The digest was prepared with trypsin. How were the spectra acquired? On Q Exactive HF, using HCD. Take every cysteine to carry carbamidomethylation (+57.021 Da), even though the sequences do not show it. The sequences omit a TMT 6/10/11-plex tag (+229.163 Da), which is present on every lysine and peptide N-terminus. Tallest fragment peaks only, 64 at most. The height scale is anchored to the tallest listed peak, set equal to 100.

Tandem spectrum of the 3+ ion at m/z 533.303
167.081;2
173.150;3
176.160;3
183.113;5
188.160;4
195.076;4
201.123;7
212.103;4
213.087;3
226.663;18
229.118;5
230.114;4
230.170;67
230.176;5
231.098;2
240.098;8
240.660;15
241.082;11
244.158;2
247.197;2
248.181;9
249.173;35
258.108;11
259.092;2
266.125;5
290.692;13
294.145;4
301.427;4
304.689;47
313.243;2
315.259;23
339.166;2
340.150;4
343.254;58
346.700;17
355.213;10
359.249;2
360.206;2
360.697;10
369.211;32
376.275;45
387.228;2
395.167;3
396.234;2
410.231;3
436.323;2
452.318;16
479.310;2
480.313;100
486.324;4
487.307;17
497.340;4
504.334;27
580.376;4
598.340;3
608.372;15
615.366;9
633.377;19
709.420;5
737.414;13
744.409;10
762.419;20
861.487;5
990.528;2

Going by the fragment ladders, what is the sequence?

Neutral precursor mass: 1596.887 Da, from m/z 533.303 at charge 3+.

y series (read from the C-terminus; start 19.018, water plus a proton):
y1 376.275: +357.257 = K(+229.16)
y2 504.334: +128.059 = Q
y3 633.377: +129.043 = E
y4 762.419: +129.042 = E
y5 861.487: +99.068 = V
y6 990.528: +129.041 = E
Gap from the last y ion to MH+: 607.37 = an unassigned stretch

Here is the b series, read from the N-terminus and starting from a proton (1.007):
b1 343.254: +342.247 = L/I with the terminal +229.16
b2 480.313: +137.059 = H
b3 608.372: +128.059 = Q
b4 737.414: +129.042 = E

We match the spectrum to IHQEVEEQK, calculated mass 1596.888 Da. The masses do not tell L from I, so that choice is not read from the ladders.

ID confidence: 99%
Ion assignments: 480.31 -> b2; 230.17 -> cleaved tag; 343.25 -> b1; 304.69 -> b3++; 376.28 -> y1; 369.21 -> b4++; 504.33 -> y2; 315.26 -> a1; 762.42 -> y4; 633.38 -> y3; 487.31 -> y2-NH3; 452.32 -> a2; 608.37 -> b3; 240.66 -> b2++; 737.41 -> b4; 241.08 -> internal EE-H2O; 258.11 -> internal QE; 744.41 -> y4-H2O; 360.70 -> b4-NH3++; 615.37 -> y3-H2O; 240.10 -> internal QE-H2O; 201.12 -> internal EV-CO; 861.49 -> y5; 709.42 -> a4; 266.13 -> internal HQ; 229.12 -> internal EV; 230.11 -> internal QE-CO; 580.38 -> a3; 486.32 -> y2-H2O; 395.17 -> internal HQE; 410.23 -> b5-NH3++; 244.16 -> y2-NH3++; 231.10 -> internal EE-CO; 360.21 -> b4-H2O++; 259.09 -> internal EE; 990.53 -> y6; 359.25 -> y1-NH3